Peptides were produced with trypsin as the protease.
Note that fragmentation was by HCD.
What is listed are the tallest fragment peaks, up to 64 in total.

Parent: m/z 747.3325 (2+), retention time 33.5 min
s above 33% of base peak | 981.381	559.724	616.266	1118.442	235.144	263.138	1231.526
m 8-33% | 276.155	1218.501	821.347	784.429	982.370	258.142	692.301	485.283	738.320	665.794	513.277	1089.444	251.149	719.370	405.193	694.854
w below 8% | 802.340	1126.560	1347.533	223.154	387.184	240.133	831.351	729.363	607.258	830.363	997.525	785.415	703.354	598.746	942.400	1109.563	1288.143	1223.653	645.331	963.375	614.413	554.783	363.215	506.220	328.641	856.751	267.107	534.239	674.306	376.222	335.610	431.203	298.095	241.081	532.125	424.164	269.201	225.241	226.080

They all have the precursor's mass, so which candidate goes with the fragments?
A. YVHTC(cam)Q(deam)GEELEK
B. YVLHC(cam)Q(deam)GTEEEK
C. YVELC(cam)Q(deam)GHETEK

Answer: B
The counts of b and y ions that match are 7 for A, 17 for B and 7 for C.

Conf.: 0.99
Annotated peaks:
276.155  y2
405.193  y3
534.239  y4
692.301  y6
821.347  y7
981.381  y8
1118.442  y9
559.724  y9++
1231.526  y10
616.266  y10++
665.794  y11++
263.138  b2
376.222  b3
513.277  b4
802.340  b6
1218.501  b10
1347.533  b11
258.142  y2-H2O
387.184  y3-H2O
674.306  y6-H2O
963.375  y8-H2O
607.258  y10-H2O++
942.400  b8-H2O
235.144  a2
485.283  a4
738.320  prec-H2O++
223.154  internal-LH-CO
251.149  internal-LH
298.095  internal-HC(cam)